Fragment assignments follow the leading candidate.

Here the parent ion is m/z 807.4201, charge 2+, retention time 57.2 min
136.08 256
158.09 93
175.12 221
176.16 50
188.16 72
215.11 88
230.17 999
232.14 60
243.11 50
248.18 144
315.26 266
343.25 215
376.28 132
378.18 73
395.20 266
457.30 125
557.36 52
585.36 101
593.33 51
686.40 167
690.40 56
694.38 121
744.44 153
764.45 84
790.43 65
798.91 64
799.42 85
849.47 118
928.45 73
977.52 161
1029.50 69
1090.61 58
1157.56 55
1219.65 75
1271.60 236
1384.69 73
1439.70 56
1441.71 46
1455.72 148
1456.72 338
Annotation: 175.12 y1, 232.14 y2, 395.20 y3, 928.45 y7, 1029.50 y8, 1157.56 y9, 1271.60 y10, 343.25 b1, 457.30 b2, 585.36 b3, 686.40 b4, 849.47 b5, 977.52 b6, 1090.61 b7, 1219.65 b8, 158.09 y1-NH3, 215.11 y2-NH3, 378.18 y3-NH3, 315.26 a1, 557.36 a3, 798.91 precursor-NH3++, 243.11 internal-NQ, 136.08 Imm-Y, 230.17 cleaved tag, 799.42 precursor-NH3++ isotope
Match: (tmt)-INQTYQLEYGR (0.99)
Error: -9.6 ppm | Intensity explained: 72% | Backbone bonds with an ion: 10 of 10 | Observed mass: 1612.826 Da | Residues whose order the peaks leave open: none

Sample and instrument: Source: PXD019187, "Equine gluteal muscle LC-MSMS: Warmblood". Source organism: Equus caballus. The sample: strain: Warmblood; material: gluteus medius muscle; mixed groups: myofibrillar myopathy and control horses in one TMT10 set; extract: RIPA buffer protein extract, tryptic peptides. Digestion protease: trypsin. Source instrument: Q Exactive HF.